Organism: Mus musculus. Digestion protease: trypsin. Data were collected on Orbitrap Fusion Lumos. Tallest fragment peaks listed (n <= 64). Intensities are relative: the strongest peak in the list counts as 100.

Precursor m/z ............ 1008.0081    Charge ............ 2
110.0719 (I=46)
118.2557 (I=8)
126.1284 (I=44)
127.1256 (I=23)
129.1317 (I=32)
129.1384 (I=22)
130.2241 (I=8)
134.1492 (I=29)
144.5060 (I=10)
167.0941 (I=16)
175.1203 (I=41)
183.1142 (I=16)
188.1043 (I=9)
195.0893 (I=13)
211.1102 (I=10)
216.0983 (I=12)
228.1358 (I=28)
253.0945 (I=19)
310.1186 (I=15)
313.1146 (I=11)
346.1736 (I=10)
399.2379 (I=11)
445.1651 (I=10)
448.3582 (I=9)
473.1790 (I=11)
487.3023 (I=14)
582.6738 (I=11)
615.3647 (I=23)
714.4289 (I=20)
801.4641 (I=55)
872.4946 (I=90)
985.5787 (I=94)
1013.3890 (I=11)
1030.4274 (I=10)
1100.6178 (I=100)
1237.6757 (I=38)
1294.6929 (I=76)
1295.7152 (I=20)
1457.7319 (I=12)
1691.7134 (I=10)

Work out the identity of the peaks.
175.1203 = y1 | 487.3023 = y4 | 615.3647 = y5 | 714.4289 = y6 | 801.4641 = y7 | 872.4946 = y8 | 985.5787 = y9 | 1100.6178 = y10 | 1237.6757 = y11 | 1294.6929 = y12 | 228.1358 = b2 | 1030.4274 = b9 | 399.2379 = y3-NH3 | 211.1102 = b2-NH3 | 1013.3890 = b9-NH3 | 167.0941 = GH-CO internal | 188.1043 = NT-CO internal | 195.0893 = GH internal | 216.0983 = NT internal | 253.0945 = HD internal | 310.1186 = GHD internal | 473.1790 = YGHD internal | 110.0719 = imm. H

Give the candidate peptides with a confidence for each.
LNTDNYGHDLASVQALQR - confident, 99%